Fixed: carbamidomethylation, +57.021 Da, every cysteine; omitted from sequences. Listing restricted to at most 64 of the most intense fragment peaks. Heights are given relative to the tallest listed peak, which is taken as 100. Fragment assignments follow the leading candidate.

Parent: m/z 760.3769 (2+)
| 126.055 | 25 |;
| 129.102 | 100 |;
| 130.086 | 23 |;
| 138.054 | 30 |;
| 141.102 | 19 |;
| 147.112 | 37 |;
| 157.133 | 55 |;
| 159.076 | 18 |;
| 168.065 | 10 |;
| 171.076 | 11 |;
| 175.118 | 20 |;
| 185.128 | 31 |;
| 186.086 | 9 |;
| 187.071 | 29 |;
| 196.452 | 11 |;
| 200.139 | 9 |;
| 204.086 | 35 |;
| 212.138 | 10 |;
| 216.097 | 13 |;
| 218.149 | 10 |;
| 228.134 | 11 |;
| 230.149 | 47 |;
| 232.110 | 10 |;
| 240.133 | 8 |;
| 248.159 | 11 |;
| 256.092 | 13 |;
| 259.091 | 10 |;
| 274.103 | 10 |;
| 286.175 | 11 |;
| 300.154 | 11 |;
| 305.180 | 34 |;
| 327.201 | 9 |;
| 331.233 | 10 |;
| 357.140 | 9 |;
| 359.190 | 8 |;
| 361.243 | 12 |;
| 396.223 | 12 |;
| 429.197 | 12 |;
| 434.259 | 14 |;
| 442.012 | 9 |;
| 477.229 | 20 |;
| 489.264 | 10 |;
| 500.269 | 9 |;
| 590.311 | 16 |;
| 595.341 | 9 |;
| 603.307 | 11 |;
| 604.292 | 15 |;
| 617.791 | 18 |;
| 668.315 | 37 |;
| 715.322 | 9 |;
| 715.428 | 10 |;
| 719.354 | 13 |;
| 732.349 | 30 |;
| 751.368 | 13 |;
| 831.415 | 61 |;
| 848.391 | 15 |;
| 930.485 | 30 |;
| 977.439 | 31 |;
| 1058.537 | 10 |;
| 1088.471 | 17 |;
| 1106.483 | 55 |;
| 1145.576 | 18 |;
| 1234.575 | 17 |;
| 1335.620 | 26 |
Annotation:
mz,ion
147.11,y1
248.16,y2
305.18,y3
477.23,y5
590.31,y6
719.35,y7
848.39,y8
977.44,y9
1106.48,y10
1234.58,y11
617.79,y11 2+
1335.62,y12
668.32,y12 2+
185.13,b2
286.18,b3
129.10,y1-H2O
130.09,y1-NH3
230.15,y2-H2O
1088.47,y10-H2O
157.13,a2
751.37,precursor-H2O 2+
159.08,internal GT
256.09,internal DGT-H2O
259.09,internal EE
274.10,internal DGT
300.15,internal ELG
359.19,internal TKE
429.20,internal EELG
Assignment: AITKEEEELGDGTK (confidence 99%)
Modifications: none | Formula: C63H106N16O27 | Calculated monoisotopic mass: 1518.7413 Da | Precursor error: -1.4 ppm | Share of listed intensity explained: 56% | Bonds covered: 11 of 13 | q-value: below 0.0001 | Protein: Uncharacterized LOC115580108 (cntf, A0A671X2V2) | Residues: 90-103 | Stretches of unproven order: A1-I2, G10-D11

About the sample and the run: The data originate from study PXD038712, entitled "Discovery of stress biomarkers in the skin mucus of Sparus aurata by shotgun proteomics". The sample was sourced from Sparus aurata. Conditions of this sample: material: skin mucus; treatment: hypoxia. Digestion protease: trypsin. The experiment used Q Exactive as its mass spectrometer.